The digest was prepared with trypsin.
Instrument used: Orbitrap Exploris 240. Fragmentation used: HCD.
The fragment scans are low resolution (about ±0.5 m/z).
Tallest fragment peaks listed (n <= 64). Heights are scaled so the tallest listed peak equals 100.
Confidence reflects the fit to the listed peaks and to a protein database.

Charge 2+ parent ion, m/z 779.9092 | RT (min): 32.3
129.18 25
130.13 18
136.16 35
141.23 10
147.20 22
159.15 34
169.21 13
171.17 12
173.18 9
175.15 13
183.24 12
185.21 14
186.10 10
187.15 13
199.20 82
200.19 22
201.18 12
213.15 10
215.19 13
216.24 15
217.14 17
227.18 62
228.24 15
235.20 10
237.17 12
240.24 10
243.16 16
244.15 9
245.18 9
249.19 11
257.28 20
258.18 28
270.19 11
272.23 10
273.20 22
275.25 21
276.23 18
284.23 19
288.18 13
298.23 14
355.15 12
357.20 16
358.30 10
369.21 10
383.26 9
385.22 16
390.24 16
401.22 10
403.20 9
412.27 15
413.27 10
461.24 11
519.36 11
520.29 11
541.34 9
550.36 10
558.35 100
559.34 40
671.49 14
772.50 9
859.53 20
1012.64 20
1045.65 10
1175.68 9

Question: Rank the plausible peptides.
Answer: LLASEWSTLPADQK (0.99)

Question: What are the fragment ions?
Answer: 558.35 (y5+), 199.20 (a2+), 227.18 (b2+), 559.34 (y5+ M+1), 159.15 (immonium W), 258.18 (y2-NH3+), 129.18 (y1-H2O+), 147.20 (y1+), 275.25 (y2+), 257.28 (y2-H2O+), 859.53 (y8+), 385.22 (b4+), 390.24 (y3+), 298.23 (b3+), 671.49 (y6+), 461.24 (y4+), 270.19 (a3+), 1045.65 (y9+), 772.50 (y7+), 541.34 (y5-NH3+)

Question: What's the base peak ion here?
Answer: The peak at m/z 558.35 belongs to y5+, i.e. the last 5 residues (PADQK), charge 1+.

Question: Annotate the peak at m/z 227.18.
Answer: The peak at m/z 227.18 belongs to b2+, i.e. the first 2 residues (LL), charge 1+.

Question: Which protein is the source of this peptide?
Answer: High mobility group protein 20A (552815, A0A7M7GVI5), residues 116 to 129.

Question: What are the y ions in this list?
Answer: y1, y2, y3, y4, y5, y6, y7, y8 and y9.